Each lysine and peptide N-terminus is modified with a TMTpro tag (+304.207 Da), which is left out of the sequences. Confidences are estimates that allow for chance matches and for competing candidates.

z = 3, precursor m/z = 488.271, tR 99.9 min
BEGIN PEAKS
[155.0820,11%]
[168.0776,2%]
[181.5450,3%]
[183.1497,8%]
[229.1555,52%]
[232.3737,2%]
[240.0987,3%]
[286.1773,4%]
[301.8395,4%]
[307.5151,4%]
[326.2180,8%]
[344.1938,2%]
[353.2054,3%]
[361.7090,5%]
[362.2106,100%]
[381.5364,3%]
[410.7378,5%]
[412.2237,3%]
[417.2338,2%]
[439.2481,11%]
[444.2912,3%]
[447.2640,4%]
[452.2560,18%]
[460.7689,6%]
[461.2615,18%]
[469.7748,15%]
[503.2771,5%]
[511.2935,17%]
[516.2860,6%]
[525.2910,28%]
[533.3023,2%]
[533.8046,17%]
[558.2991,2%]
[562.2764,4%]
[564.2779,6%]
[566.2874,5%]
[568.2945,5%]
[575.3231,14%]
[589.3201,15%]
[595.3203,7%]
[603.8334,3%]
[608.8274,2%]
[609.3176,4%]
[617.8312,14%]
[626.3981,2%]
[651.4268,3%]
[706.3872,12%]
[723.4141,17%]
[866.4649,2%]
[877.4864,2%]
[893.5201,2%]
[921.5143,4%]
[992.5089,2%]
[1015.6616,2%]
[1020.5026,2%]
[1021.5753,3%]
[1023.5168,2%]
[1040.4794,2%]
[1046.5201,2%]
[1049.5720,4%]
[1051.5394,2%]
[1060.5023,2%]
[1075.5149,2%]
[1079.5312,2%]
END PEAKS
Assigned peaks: int GP at 155.0820 | y2+ at 229.1555 | y3+ at 286.1773 | b3-H2O++ at 353.2054 | b3++ at 362.2106 | b4++ at 410.7378 | b5-H2O++ at 452.2560 | b5++ at 461.2615 | b6-H2O++ at 516.2860 | b6++ at 525.2910 | b7++ at 589.3201 | b8-H2O++ at 608.8274 | b8-NH3++ at 609.3176 | b8++ at 617.8312 | b3-NH3+ at 706.3872 | b3+ at 723.4141 | a5+ at 893.5201 | b5+ at 921.5143 | a6+ at 1021.5753 | b6+ at 1049.5720
Best match: RFDPTQQGPI
Conf.: 0.99
Alternative assignments: none
Modifications: only the fixed ones | Chemical formula: C59[13C]7H104N16[15N]2O19 | Matched intensity: 61% | Protein match: Disintegrin and metalloproteinase domain-containing protein 23 (Adam23, Q9R1V7) | Protein's organism: Mus musculus | Neutral mass: 1461.791 Da | Order not fixed by the main ion series: R1-D3, P9-I10

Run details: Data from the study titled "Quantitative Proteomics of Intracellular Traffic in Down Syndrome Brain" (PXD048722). Source species: Mus musculus. The study asks whether chronic fluoxetine treatment in young adulthood changes the synaptic proteome of the cerebral cortex in the Ts65Dn Down syndrome mouse model compared with euploid littermates. Male trisomic and euploid mice received fluoxetine or water from 28 to 88 days of age (4 per group), and synaptic fractions were compared by multiplexed quantitative proteomics. Sample details: strain: Ts65Dn x B6C3F1 offspring; material: cerebral cortex synaptic fraction; extract: Triton-insoluble synaptic fraction. For digestion, trypsin was used. Measured on Orbitrap Fusion.